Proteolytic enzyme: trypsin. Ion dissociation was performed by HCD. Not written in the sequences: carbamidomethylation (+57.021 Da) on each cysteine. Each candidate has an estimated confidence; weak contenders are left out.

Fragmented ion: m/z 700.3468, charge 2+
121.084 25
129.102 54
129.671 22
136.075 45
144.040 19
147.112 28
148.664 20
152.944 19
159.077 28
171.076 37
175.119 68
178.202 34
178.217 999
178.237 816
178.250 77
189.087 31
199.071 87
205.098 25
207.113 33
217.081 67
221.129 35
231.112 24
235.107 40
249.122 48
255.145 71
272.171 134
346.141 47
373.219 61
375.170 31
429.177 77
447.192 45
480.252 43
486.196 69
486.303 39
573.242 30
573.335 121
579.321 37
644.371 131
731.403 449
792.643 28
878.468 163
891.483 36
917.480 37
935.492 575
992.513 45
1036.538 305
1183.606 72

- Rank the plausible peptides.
  ESFTGFSASLTPR, high, 99%

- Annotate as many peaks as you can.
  [(159.077, "internal-TG"), (175.119, "y1"), (189.087, "a2"), (199.071, "b2-H2O"), (205.098, "internal-GF"), (207.113, "internal-SF-CO"), (217.081, "b2"), (221.129, "internal-FT-CO"), (231.112, "internal-FT-H2O"), (235.107, "internal-SF"), (249.122, "internal-FT"), (255.145, "y2-NH3"), (272.171, "y2"), (346.141, "b3-H2O"), (373.219, "y3"), (447.192, "b4-H2O"), (486.303, "y4"), (573.335, "y5"), (644.371, "y6"), (731.403, "y7"), (878.468, "y8"), (917.480, "y9-H2O"), (935.492, "y9"), (1036.538, "y10"), (1183.606, "y11")]

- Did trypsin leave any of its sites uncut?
  No missed sites.

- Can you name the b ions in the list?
  b2.

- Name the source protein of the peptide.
  Subtilisin-like protease SBT4.1 (SBT4.1, F4IG09), residues 71 to 83 (shared; other genes: 4).

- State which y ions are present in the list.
  y1, y2, y3, y4, y5, y6, y7, y8, y9, y10 and y11.